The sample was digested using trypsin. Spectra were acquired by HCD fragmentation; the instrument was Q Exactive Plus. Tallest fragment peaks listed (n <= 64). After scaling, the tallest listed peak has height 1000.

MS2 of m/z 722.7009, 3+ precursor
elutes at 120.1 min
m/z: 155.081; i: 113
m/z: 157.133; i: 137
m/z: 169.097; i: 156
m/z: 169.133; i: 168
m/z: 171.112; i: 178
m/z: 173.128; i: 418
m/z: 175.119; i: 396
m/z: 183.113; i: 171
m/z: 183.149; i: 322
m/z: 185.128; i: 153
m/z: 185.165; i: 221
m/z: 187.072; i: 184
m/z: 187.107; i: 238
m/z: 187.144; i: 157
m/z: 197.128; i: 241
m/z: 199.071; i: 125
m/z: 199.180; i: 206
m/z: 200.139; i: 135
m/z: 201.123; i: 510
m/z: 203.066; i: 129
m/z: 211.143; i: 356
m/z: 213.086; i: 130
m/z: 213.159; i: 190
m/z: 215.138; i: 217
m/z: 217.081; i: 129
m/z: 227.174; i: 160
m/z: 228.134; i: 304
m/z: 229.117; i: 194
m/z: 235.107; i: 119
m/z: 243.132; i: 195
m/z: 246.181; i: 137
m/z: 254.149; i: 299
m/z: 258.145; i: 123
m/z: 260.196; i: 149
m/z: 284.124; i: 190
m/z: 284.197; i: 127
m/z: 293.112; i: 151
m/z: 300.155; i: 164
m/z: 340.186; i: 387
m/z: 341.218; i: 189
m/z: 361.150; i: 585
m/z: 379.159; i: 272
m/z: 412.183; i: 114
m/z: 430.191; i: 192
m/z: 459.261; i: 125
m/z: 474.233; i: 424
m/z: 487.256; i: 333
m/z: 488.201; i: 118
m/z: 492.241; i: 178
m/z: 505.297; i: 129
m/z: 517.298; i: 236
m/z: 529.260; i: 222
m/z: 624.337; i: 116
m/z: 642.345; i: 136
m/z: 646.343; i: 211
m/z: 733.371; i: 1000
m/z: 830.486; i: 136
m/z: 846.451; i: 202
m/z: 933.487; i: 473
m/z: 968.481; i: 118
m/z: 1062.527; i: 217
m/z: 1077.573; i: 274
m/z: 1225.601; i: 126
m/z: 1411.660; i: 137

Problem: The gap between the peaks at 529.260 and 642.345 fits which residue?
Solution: gap=113.085; residue=leucine or isoleucine (L/I); residue mass=113.084

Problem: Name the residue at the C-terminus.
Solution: Lysine, written K.

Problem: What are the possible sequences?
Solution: DSVGAVILGEYESISEGDVVK - 0.99

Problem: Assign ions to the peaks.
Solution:
y2	246.181
y3^2+	173.128
y5	517.298
y6	646.343
y7	733.371
y8	846.451
y9	933.487
y10	1062.527
y11	1225.601
y13	1411.660
b2	203.066
b5	430.191
b6	529.260
b7	642.345
b3-H2O	284.124
b5-H2O	412.183
b7-H2O	624.337
internal VGA	228.134
internal AVI	284.197
internal LGE	300.155
internal GAVI	341.218

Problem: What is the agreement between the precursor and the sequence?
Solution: The calculated m/z is 722.6986, so the error is +3.2 ppm.

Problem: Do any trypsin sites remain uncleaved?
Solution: Zero.

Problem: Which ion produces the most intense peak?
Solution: m/z 733.371 is y7: the last 7 residues (SEGDVVK), charge 1+.